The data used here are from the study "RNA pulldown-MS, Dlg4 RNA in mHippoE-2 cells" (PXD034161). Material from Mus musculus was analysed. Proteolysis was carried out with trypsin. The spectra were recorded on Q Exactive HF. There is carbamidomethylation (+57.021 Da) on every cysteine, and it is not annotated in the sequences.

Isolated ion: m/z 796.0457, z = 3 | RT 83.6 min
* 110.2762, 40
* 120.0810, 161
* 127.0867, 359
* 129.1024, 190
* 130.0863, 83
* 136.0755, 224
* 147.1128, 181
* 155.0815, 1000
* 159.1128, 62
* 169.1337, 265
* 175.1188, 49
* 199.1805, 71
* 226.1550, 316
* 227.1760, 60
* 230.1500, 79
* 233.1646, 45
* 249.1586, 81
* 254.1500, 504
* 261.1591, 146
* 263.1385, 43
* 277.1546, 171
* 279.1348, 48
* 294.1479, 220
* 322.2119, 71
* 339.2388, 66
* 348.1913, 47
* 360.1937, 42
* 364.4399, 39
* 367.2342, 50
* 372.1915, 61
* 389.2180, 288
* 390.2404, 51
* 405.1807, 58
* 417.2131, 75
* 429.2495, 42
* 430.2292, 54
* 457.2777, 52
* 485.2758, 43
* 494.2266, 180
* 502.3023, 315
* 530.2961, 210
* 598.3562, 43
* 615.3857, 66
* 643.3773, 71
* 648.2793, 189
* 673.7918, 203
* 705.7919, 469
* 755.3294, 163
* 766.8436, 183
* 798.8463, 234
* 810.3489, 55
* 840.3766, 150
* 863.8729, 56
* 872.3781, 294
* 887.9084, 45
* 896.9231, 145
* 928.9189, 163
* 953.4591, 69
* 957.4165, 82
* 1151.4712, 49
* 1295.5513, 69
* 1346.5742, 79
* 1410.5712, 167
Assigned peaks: 120.0810 imm. F | 127.0867 a2 | 129.1024 y1-H2O | 130.0863 y1-NH3 | 136.0755 imm. Y | 147.1128 y1 | 155.0815 b2 | 199.1805 int LL-CO | 226.1550 a3 | 227.1760 int LL | 230.1500 y2-CH4SO | 233.1646 int LF-CO | 249.1586 int YL-CO | 254.1500 b3 | 261.1591 int LF | 263.1385 int VY | 277.1546 int YL | 294.1479 y2 | 348.1913 int LFS | 360.1937 int PVY | 389.2180 a4 | 390.2404 int YLL | 405.1807 y3-H2O | 417.2131 b4 | 430.2292 y4-CH4SO | 494.2266 y4 | 502.3023 a5 | 530.2961 b5 | 615.3857 a6 | 643.3773 b6 | 648.2793 y12++ | 673.7918 y13-CH4SO++ | 705.7919 y13++ | 755.3294 y14++ | 766.8436 y15-CH4SO++ | 798.8463 y15++ | 810.3489 y7 | 840.3766 y16-CH4SO++ | 872.3781 y16++ | 896.9231 y17-CH4SO++ | 928.9189 y17++ | 957.4165 y8 | 1295.5513 y12 | 1346.5742 y13-CH4SO | 1410.5712 y13
Best hit: GPVYLLFSVN(deam)GSGHFCGVAEM(ox)K (almost certain)
Calculated mass: 2385.1133 Da
Intensity explained: 87%
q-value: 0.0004
Neutral mass: 2385.115 Da
Stretches of unproven order: G1-P2, G11-H14, C16-V18, A19-E20